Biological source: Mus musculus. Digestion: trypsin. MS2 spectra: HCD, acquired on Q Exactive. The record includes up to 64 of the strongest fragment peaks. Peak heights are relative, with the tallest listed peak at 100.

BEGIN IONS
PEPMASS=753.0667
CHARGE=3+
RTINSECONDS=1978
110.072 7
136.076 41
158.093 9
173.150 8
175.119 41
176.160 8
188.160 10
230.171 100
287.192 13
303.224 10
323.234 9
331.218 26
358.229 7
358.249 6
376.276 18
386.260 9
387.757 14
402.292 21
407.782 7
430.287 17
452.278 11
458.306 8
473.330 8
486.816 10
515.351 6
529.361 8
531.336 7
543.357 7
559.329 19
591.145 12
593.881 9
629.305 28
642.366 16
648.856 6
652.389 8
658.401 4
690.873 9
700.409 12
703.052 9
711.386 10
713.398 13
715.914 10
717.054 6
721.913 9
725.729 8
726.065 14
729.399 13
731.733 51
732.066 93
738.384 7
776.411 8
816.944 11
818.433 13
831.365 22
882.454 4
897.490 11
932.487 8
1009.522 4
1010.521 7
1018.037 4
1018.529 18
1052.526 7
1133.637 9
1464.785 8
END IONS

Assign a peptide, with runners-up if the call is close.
{"(tmt)-TVEM(ox)SPAYTEEELK(tmt)R": "confident, 99%"}

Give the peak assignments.
136.076 is immonium Y, 158.093 is y1-17, 175.119 is y1, 230.171 is whole tag, 303.224 is a1, 323.234 is y3^2+, 331.218 is b1, 387.757 is y4^2+, 402.292 is a2, 430.287 is b2, 452.278 is y5^2+, 515.351 is y2-17, 531.336 is a3, 559.329 is b3, 642.366 is b4-64, 648.856 is y8^2+, 729.399 is b5-64, 731.733 is precursor-64^3+, 732.066 is precursor-64^3+ 13C, 776.411 is y11^2+, 897.490 is b7-64, 1133.637 is y7, 1464.785 is y10